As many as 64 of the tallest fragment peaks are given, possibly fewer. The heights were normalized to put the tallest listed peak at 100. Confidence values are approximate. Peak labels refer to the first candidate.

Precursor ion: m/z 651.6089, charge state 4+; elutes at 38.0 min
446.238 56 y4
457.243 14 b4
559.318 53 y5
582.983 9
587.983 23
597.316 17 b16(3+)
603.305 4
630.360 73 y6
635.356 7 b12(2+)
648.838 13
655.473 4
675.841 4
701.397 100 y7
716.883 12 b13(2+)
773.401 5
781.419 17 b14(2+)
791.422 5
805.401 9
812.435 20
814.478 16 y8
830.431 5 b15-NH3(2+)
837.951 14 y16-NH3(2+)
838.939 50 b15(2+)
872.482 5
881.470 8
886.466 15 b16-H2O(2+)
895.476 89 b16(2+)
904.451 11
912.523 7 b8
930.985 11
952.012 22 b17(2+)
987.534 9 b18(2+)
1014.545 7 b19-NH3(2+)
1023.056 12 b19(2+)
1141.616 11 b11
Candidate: DNKVVKEVTGAKYEDLLAAIEAAR
Probability: 99%
Elemental formula: C114H191N31O38; Calculated monoisotopic mass: 2602.3966 Da; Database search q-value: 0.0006; Precursor neutral mass: 2602.406 Da

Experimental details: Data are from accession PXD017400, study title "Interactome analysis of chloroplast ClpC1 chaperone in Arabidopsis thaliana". Organism of origin: Arabidopsis thaliana. The sample: material: rosette leaf, StrepTactin affinity eluate. Digestion protease: trypsin. Instrument used: Q Exactive.